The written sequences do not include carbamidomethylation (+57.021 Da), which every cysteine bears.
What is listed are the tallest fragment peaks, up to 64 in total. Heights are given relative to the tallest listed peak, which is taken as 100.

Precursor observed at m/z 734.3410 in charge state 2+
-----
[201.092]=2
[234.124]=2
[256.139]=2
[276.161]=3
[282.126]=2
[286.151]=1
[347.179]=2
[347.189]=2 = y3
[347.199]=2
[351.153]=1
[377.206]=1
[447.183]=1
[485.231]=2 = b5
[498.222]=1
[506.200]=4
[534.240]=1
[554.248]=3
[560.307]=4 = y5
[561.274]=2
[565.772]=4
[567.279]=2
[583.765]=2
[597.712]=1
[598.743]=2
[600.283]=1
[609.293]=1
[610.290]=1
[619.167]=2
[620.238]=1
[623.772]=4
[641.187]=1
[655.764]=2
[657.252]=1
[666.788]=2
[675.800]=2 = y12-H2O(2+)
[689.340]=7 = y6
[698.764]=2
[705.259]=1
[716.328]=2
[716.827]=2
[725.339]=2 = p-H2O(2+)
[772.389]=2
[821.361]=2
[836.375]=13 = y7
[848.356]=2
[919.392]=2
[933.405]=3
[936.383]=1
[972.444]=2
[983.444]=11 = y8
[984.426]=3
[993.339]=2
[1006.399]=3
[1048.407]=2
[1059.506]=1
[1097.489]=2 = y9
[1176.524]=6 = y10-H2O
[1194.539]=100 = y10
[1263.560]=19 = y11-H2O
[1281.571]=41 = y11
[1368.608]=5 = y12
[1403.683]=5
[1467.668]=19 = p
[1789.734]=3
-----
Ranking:
- VSSPNFM[+15.9949]ENVAEK | very high, 99%
Modified residues: oxidation on M7; Calculated monoisotopic mass: 1466.6711 Da; Share of listed intensity explained: 71%; Protein match: Clusterin (CLU, P17697); Location: 415-427; Measured neutral mass: 1466.667 Da; Stretches of unproven order: N9-V10, A11-K13

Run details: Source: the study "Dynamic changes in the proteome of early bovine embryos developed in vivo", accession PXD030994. Sampled organism(s): Bos taurus. Peptides were produced with trypsin as the protease. MS/MS acquired on timsTOF Pro.